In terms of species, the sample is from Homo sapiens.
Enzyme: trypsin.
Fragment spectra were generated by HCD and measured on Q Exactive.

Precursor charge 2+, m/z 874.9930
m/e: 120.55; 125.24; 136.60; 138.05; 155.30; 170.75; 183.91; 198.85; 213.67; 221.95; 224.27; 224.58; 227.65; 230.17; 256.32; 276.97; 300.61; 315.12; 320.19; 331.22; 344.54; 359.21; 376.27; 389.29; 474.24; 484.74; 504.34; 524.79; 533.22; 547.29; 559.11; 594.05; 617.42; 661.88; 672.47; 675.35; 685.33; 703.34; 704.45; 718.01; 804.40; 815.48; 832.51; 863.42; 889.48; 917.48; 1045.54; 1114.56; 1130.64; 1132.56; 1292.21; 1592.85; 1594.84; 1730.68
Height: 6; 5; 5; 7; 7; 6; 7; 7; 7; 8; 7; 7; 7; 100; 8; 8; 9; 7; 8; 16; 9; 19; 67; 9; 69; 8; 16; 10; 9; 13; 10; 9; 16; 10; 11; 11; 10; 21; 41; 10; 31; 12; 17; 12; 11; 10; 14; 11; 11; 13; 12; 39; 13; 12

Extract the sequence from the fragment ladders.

The precursor is at m/z 874.9930, its charge is 2+, and its neutral mass is 1747.971 Da.

From the C-terminus, the y series, with water plus one proton (19.018) as its origin:
y1 376.27: +357.25 = K(+229.16)
y2 504.34: +128.07 = Q
y3 617.42: +113.08 = L/I
y4 704.45: +87.03 = S
y5 832.51: +128.06 = Q
Going from the last y ion to the whole peptide (MH+): 916.47 = a gap of unknown composition

For the b series, read from the N-terminus and start from a proton (1.007):
b1 359.21: +358.20 = E with the terminal +229.16
b2 474.24: +115.03 = D
b4 703.34: +229.10 = maybe Q + T; order not shown
b5 804.40: +101.06 = T
b6 917.48: +113.08 = L/I
b7 1045.54: +128.06 = Q
b8 1132.56: +87.02 = S
Remainder from the last b ion to MH+ minus water: 598.41 = a gap of unknown composition

Putting the steps together: (tmt)-ED[gap 229.10]TLQSLQK(tmt). This is not a full sequence. Read L as L or I.

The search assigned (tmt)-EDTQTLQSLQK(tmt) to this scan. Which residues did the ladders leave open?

The gap of 229.10 is TQ, calculated 229.106.
The whole peptide comes to 1747.972 Da, against 1747.971 measured.

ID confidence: 0.99
Fragment matches: {"whole tag": 230.17, "a1": 331.22, "b1": 359.21, "y1": 376.27, "b2": 474.24, "y2": 504.34, "a3": 547.29, "y3": 617.42, "a4": 675.35, "b4-H2O": 685.33, "b4": 703.34, "y4": 704.45, "b5": 804.40, "y5-NH3": 815.48, "y5": 832.51, "b6": 917.48, "b7": 1045.54, "b8-H2O": 1114.56, "b8": 1132.56}